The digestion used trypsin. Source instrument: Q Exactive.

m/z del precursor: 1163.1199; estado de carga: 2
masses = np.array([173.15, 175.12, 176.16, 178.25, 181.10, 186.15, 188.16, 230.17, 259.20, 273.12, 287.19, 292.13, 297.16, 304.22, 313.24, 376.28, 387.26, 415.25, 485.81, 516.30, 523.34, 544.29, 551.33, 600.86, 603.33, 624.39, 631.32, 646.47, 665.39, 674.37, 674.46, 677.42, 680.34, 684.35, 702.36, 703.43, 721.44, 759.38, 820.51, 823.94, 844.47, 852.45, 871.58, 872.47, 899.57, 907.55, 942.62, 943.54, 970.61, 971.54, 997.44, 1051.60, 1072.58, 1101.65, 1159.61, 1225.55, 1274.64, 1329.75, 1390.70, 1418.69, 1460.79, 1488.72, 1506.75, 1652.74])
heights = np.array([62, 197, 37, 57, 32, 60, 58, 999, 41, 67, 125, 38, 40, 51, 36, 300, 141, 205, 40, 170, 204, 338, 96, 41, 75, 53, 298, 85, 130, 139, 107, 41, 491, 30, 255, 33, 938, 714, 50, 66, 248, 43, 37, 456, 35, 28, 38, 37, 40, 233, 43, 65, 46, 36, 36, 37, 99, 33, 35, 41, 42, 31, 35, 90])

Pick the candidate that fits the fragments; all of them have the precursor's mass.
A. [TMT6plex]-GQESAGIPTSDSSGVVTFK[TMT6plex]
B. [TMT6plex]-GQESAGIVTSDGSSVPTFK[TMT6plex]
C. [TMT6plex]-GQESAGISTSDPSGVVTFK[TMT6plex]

B. Matched b and y ion counts: 10 for A, 19 for B and 10 for C.

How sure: secure
Ion assignments:
230.17 → cleaved tag
721.44 → y4
759.38 → b6
872.47 → b7
544.29 → b3
376.28 → y1
631.32 → b4
702.36 → b5
844.47 → a7
971.54 → b8
415.25 → b2
523.34 → y2
516.30 → a3
387.26 → a2
674.37 → a5
287.19 → b1
1274.64 → b11
603.33 → a4
1051.60 → y8
624.39 → y3
820.51 → y5
1072.58 → b9
259.20 → a1
1418.69 → b13
943.54 → a8
1159.61 → b10
1390.70 → a13
684.35 → b5-H2O
907.55 → y6